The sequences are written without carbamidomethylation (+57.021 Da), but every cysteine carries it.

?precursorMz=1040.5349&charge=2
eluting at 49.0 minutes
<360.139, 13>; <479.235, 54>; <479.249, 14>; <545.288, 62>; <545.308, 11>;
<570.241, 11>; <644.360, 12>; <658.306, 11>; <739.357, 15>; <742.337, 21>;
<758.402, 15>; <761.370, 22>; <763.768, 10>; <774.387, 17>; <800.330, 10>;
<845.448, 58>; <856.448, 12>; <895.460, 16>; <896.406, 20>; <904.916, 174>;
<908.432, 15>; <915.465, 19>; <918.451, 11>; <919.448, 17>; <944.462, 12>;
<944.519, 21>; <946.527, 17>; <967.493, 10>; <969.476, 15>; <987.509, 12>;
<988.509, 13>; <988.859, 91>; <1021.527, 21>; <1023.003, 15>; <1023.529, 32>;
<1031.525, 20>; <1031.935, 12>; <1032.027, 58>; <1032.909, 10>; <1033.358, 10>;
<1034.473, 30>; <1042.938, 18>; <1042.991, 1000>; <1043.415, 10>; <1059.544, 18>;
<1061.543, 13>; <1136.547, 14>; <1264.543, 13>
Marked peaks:
ion	m/z
b5+	479.235
b16++	739.357
b8+	761.370
y10+	845.448
b9+	908.432
y20++	915.465
y11+	944.519
b21++	967.493
b10+	1021.527
prec-H2O++	1031.525
prec-NH3++	1032.027
y12+	1059.544
b11+	1136.547
Best candidate: LHGGNPANFLDVGGGASAAQVK (high, 90%)
Elemental formula: C90H142N28O29 | Calculated monoisotopic mass: 2079.0498 Da | Share of listed intensity explained: 16% | Backbone bonds with an ion: 9 of 21 | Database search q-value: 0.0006 | Measured neutral mass: 2079.055 Da | Order not shown by the fragments: L1-H2, G3-N5, P6-N8, G13-A16, S17-V21

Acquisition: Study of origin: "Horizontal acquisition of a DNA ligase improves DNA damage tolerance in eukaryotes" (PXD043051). organism=Adineta vaga. Recorded for this sample: material: whole animal soluble protein extract. Proteolysis: trypsin. Note that the instrument was timsTOF Pro.